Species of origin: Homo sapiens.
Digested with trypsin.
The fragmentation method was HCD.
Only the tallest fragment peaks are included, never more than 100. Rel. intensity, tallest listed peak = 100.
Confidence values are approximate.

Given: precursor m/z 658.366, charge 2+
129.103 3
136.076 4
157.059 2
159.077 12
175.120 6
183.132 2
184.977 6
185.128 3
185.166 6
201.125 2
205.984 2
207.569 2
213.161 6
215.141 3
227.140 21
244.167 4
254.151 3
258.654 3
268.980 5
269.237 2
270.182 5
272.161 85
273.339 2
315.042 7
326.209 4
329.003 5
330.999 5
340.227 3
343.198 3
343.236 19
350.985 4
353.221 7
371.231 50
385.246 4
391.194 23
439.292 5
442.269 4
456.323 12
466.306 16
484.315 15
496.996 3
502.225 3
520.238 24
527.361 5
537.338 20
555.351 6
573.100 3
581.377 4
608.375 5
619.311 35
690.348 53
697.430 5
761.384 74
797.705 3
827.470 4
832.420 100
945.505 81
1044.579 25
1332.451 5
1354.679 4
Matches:
1. TGLVLAAAVESER, 0.99
Intensity explained: 85%
Protein: E3 ubiquitin-protein ligase RNF43 (RNF43, Q68DV7)
Neutral mass: 1314.717 Da
Stretches of unproven order: T1-G2, S11-E12
Interpreted peaks:
mz,ion
159.077,b2
175.120,y1
185.128,internal LA
185.166,internal LV-CO
213.161,internal LV
244.167,a3
254.151,b3-H2O
270.182,internal GLV
272.161,b3
343.236,a4
353.221,b4-H2O
371.231,b4
391.194,y3
456.323,a5
466.306,b5-H2O
484.315,b5
502.225,y4-H2O
520.238,y4
527.361,a6
537.338,b6-H2O
555.351,b6
608.375,b7-H2O
619.311,y5
690.348,y6
697.430,b8
761.384,y7
832.420,y8
945.505,y9
1044.579,y10